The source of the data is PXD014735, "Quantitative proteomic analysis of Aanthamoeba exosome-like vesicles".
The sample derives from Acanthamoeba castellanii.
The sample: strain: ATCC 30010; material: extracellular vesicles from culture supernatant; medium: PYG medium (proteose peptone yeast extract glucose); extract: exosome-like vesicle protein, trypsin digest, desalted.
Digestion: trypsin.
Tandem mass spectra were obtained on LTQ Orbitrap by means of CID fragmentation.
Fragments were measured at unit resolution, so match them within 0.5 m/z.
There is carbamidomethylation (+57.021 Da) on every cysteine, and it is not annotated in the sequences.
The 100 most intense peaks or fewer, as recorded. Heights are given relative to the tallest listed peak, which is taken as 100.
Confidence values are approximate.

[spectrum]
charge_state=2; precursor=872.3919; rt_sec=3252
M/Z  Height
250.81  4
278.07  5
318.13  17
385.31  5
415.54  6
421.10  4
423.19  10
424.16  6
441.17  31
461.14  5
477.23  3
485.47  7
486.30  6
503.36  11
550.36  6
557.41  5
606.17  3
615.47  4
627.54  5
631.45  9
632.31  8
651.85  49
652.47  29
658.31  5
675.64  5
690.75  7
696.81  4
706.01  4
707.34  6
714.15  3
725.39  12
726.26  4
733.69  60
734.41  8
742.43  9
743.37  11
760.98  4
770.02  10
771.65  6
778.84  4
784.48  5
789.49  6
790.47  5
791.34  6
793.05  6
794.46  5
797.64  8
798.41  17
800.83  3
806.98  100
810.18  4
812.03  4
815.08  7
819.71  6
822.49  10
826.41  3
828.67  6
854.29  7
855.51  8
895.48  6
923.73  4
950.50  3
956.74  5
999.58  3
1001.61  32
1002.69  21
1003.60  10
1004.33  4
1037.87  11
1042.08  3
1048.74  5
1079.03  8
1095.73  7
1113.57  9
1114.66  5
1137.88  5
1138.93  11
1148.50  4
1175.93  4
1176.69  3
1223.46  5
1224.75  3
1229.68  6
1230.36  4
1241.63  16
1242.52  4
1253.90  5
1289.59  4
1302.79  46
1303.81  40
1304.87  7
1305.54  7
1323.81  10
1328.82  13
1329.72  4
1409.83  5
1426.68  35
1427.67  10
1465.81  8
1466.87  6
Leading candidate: YWAGQTDQYQGQWL
ID confidence: 0.85
Next best: none close
Mods: none; Mass error: +0.2 ppm; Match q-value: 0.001; Taxon: Acanthamoeba castellanii; Neutral mass: 1742.769 Da; Order taken from the database: Y1-A3, G4-T6, G11-Q12, W13-L14
Marked peaks:
318.13 → y2
503.36 → y4
631.45 → y5
1037.87 → y8
1323.81 → y11
707.34 → b6
822.49 → b7
950.50 → b8
1113.57 → b9
1241.63 → b10
1426.68 → b12
1224.75 → b10-NH3
1409.83 → b12-NH3
1114.66 → b9 isotope
1242.52 → b10 isotope
1427.67 → b12 isotope